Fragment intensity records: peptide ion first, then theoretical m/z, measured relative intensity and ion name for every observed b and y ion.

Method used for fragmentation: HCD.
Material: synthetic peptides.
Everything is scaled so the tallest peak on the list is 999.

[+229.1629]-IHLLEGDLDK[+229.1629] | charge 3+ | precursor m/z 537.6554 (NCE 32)
240.660 210 b2 2+
297.202 539 b3 2+
302.697 30 y3 2+
343.254 130 b1
353.744 230 b4 2+
376.276 490 y1
418.266 300 b5 2+
446.776 110 b6 2+
453.243 10 y6 2+
480.313 999 b2
491.303 699 y2
504.290 490 b7 2+
509.785 10 y7 2+
560.832 20 b8 2+
593.397 569 b3
604.387 350 y3
618.345 30 b9 2+
706.481 140 b4
719.414 160 y4
776.435 480 y5
835.524 50 b5
892.545 10 b6
905.478 370 y6
1007.572 80 b7
1018.562 60 y7

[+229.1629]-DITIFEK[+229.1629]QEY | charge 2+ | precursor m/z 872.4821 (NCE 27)
345.197 330 b1
458.281 230 b2
559.329 250 b3
653.395 200 b7 2+
672.413 360 b4
717.424 250 b8 2+
781.945 999 b9 2+
796.440 280 y4
819.481 150 b5
925.483 180 y5
948.524 200 b6
1072.551 460 y6
1185.635 150 y7
1286.683 330 y8
1399.767 210 y9

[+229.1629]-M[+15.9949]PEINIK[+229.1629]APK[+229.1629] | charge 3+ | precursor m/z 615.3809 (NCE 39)
237.168 20 y2 2+
376.276 220 y1
377.206 280 b1
451.315 200 y4 2+
473.328 999 y2
507.857 170 y5 2+
544.366 370 y3
564.879 180 y6 2+
603.301 30 b3
621.421 210 y7 2+
650.889 50 b7 2+
685.942 50 y8 2+
734.469 949 y9 2+
830.428 30 b5
901.624 120 y4
943.512 20 b6
1014.708 20 y5
1128.750 30 y6
1467.930 40 y9

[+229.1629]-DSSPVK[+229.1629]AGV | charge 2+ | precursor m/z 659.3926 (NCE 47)
118.086 10 y1
175.108 20 y2
345.197 999 b1
432.229 529 b2
519.261 809 b3
536.824 150 b6 2+
572.342 30 b7 2+
600.853 20 b8 2+
603.403 300 y4
616.314 100 b4
702.471 30 y5
715.382 290 b5
799.524 190 y6
886.556 50 y7
973.588 50 y8

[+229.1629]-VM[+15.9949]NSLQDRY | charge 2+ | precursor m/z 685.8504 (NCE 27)
182.081 70 y1
329.239 340 b1
338.182 999 y2
453.209 50 y3
476.274 130 b2
590.317 60 b3
595.313 460 b8 2+
694.352 60 y5
781.384 100 y6
790.433 270 b5
895.427 150 y7
918.492 180 b6
1033.519 739 b7
1042.462 270 y8

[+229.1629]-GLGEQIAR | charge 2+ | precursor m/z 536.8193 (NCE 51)
175.119 999 y1
246.156 130 y2
287.192 410 b1
359.240 100 y3
400.276 350 b2
457.297 559 b3
487.299 110 y4
586.340 849 b4
673.363 50 y6
714.398 280 b5
786.447 30 y7

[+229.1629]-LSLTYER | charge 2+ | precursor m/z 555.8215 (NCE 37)
175.119 999 y1
304.162 65 y2
343.254 239 b1
430.286 261 b2
467.225 65 y3
543.370 369 b3
568.273 87 y4
644.418 695 b4
681.357 65 y5
768.389 413 y6
807.481 261 b5
936.524 326 b6

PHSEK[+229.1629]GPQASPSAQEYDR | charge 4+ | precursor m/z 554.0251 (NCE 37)
175.119 999 y1
227.108 80 y3 2+
235.119 589 b2
289.163 30 b6 3+
290.146 180 y2
321.513 90 b7 3+
322.151 30 b3
364.200 90 b8 3+
387.879 100 b9 3+
404.729 170 b5 2+
416.889 40 b10 3+
433.240 430 b6 2+
449.240 90 b11 3+
451.194 50 b4
453.209 629 y3
478.251 40 b12 3+
481.766 170 b7 2+
483.220 160 y8 2+
545.796 679 b8 2+
581.314 599 b9 2+
582.252 759 y4
624.830 669 b10 2+
673.357 80 b11 2+
710.310 500 y5
716.873 220 b12 2+
752.391 250 b13 2+
781.348 390 y6
808.451 70 b5
868.380 430 y7
965.432 579 y8
1052.464 50 y9

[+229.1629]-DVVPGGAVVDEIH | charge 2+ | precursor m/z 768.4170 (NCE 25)
156.077 999 y1
269.161 260 y2
345.197 50 b1
398.203 90 y3
444.266 110 b2
513.230 120 y4
543.334 589 b3
612.299 70 y5
697.408 20 b5
711.367 20 y6
825.467 190 b7
839.426 20 y8
924.535 180 b8
993.500 140 y10
1023.604 90 b9
1092.568 20 y11
1138.631 90 b10
1191.637 10 y12
1267.673 190 b11
1380.757 240 b12

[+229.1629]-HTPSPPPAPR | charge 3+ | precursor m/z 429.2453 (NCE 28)
175.119 10 y1
220.634 20 y4 2+
234.642 40 b2 2+
269.161 280 y5 2+
272.172 10 y2
317.687 999 y6 2+
326.684 250 b4 2+
343.209 20 y3
367.229 100 b1
375.211 70 b5 2+
409.730 40 y8 2+
423.737 20 b6 2+
440.262 410 y4
468.277 220 b2
537.314 539 y5
634.367 450 y6
652.362 360 b4
721.399 50 y7
818.452 20 y8

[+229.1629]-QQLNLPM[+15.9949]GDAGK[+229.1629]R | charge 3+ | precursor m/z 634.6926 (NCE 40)
175.119 220 y1
266.692 20 y2 2+
295.203 30 y3 2+
330.721 999 y4 2+
358.229 330 b1
388.235 30 y5 2+
416.746 80 y6 2+
486.287 500 b2
538.790 20 y8 2+
589.398 20 y3
599.371 310 b3
652.353 10 y10 2+
660.435 210 y4
713.414 769 b4
775.462 20 y5
826.498 290 b5
832.484 150 y6
864.479 10 b12 2+
1076.572 30 y8

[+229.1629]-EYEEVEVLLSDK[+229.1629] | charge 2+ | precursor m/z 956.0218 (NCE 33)
359.213 460 b1
376.276 999 y1
491.303 160 y2
522.276 210 b2
578.335 450 y3
651.319 300 b3
691.419 360 y4
780.361 539 b4
804.503 320 y5
879.430 320 b5
903.571 200 y6
1008.472 649 b6
1032.614 220 y7
1107.541 460 b7
1131.682 100 y8
1220.625 280 b8
1260.725 90 y9
1333.709 90 b9
1389.767 60 y10
1420.741 20 b10
1535.768 100 b11
1552.831 60 y11